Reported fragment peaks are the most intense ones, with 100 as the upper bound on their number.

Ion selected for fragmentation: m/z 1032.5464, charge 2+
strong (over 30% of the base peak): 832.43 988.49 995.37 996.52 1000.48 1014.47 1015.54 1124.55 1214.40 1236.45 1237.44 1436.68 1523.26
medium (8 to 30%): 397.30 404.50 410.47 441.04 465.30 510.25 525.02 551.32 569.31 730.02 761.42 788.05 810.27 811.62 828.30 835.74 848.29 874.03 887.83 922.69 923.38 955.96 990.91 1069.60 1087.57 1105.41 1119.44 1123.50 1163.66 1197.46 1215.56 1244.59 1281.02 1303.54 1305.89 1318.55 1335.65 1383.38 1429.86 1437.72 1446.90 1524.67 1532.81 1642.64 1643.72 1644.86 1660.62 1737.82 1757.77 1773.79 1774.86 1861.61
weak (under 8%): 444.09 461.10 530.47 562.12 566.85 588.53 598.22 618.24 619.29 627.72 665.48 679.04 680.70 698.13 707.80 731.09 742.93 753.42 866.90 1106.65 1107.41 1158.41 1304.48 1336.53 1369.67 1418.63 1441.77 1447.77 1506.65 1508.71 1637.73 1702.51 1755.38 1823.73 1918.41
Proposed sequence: IQDALSTVLQYAE[Methyl]DVLSGK
Assignment confidence: high, 90%
Mods: methylation on E13
Formula: C91H150N22O32
Taxon: Homo sapiens
Peak assignments:
618.24 y6
761.42 y7
832.43 y8
995.37 y9
1123.50 y10
562.12 y10++
1236.45 y11
1335.65 y12
1436.68 y13
828.30 b8
1069.60 b10
1303.54 b12
1446.90 b13
1660.62 b15
1773.79 b16
1105.41 y10-H2O
1318.55 y12-NH3
1506.65 y14-NH3
753.42 y14-H2O++
810.27 b8-H2O
923.38 b9-H2O
1642.64 b15-H2O
1643.72 b15-NH3
996.52 y9 13C
1237.44 y11 13C
1304.48 b12 13C
1336.53 y12 13C
1437.72 y13 13C
1447.77 b13 13C
1644.86 b15-NH3 13C
1774.86 b16 13C

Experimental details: The biological material was derived from Homo sapiens. Conditions of this sample: strain: MCF-7; material: cells; extract: immunoprecipitate, in-gel trypsin digest. The peptides result from digestion with trypsin. Fragment tolerance: 0.5 m/z.